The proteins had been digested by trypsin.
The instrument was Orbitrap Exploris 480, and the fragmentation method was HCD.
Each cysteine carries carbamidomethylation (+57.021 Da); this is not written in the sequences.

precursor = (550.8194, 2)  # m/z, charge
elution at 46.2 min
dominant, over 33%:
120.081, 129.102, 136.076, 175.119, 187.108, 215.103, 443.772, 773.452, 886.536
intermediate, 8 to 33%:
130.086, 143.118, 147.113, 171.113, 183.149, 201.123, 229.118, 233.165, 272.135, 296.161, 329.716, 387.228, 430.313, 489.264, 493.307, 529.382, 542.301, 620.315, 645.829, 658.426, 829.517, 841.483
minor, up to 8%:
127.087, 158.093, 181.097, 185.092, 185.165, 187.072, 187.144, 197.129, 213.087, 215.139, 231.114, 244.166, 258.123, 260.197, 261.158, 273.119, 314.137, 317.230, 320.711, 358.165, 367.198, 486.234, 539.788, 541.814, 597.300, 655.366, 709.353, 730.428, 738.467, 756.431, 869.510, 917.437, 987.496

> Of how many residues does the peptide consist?
9 residues.

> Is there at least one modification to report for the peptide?
The answer is no.

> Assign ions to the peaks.
175.119: y1+; 529.382: y4+; 658.426: y5+; 329.716: y5++; 773.452: y6+; 387.228: y6++; 493.307: y8++; 229.118: b2+; 158.093: y1-NH3+; 320.711: y5-H2O++; 756.431: y6-NH3+; 201.123: a2+; 541.814: prec-H2O++; 542.301: prec-NH3++

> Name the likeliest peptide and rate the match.
DLVDEIIKR
Est. probability: 99%
Competing matches: none found

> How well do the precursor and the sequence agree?
Theory gives m/z 550.8191; the error is then +0.5 ppm.